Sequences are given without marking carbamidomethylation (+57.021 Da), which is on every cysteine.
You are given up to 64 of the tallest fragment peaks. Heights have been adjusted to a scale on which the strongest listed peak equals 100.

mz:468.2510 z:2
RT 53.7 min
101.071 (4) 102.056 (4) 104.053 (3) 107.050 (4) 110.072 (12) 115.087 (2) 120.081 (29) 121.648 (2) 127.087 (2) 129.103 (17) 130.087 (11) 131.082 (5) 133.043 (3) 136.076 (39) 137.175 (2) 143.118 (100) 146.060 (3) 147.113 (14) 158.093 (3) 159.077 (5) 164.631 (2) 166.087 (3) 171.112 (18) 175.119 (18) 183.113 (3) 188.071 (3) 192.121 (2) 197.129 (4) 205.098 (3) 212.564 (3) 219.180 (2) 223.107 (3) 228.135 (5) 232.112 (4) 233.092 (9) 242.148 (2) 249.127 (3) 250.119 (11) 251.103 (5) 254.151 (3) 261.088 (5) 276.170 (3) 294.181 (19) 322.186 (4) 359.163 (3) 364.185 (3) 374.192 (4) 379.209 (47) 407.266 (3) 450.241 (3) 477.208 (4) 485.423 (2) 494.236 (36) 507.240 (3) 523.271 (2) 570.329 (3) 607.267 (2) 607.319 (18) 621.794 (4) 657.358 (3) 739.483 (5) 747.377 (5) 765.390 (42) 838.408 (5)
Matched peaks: 175.119 [y1 +R]; 322.186 [y2 +F]; 379.209 [y3 +G]; 494.236 [y4 +D]; 607.319 [y5 +L]; 765.390 [y7 +GT]; 171.112 [b2 +GI]; 228.135 [b3 +G]; 158.093 [y1-NH3]; 477.208 [y4-NH3]; 747.377 [y7-H2O]; 374.192 [y7-H2O++]; 143.118 [a2]; 131.082 [internal GT-CO]; 159.077 [internal GT]; 205.098 [internal GF]; 120.081 [immonium F]
Best hit: GIGTLDGFR - 0.99
Modifications: none | Explained intensity: 58% | Cleavages seen: 7 of 8 | From protein: Fibrinogen alpha chain (FGA, P02671) | Position in protein: 502-510 | Measured neutral mass: 934.487 Da | Order not shown by the fragments: G1-I2

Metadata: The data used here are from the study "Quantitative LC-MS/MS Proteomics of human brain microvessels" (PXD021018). Taxon: Homo sapiens. The sample: material: brain microvessels; extract: tryptic peptides (FASP). The enzyme used for digestion was trypsin. Instrument: Q Exactive HF (fragmentation by HCD).